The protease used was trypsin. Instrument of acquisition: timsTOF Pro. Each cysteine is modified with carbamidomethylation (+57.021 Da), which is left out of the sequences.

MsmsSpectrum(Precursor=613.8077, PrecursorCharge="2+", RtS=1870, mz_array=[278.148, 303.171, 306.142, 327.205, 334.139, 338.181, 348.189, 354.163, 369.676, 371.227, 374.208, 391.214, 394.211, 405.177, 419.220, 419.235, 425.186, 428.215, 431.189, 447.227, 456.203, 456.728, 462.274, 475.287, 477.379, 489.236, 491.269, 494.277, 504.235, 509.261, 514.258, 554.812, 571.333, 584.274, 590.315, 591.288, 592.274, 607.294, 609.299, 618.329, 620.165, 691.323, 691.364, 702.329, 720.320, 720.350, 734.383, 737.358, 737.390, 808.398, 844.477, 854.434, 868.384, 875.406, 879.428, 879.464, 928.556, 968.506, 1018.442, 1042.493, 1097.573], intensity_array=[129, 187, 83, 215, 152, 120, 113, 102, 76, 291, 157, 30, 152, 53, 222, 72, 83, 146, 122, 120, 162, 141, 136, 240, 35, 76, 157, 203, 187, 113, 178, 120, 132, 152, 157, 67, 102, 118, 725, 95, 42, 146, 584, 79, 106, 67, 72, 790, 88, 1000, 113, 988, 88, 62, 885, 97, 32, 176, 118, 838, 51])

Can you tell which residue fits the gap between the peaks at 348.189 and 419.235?
gap=71.046; residue=alanine (A); residue mass=71.037

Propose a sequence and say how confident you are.
AIYAAQN[+0.9840]GVYR
Match probability: 98%
Other candidates: none in contention

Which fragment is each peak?
y2 338.181
b3 348.189
b4 419.235
y4 494.277
y5-NH3 592.274
y5 609.299
b6 618.329
y6-NH3 720.320
y6 737.358
y7 808.398
y8 879.428
y9 1042.493

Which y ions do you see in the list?
y2, y4, y5, y6, y7, y8 and y9.

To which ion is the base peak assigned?
You are looking at y7 at m/z 808.398, which corresponds to the last 7 residues (AQNGVYR), charge 1+.

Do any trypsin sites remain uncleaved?
Zero missed sites.

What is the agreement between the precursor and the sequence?
From the calculated m/z, 613.8118, an error of -6.8 ppm follows.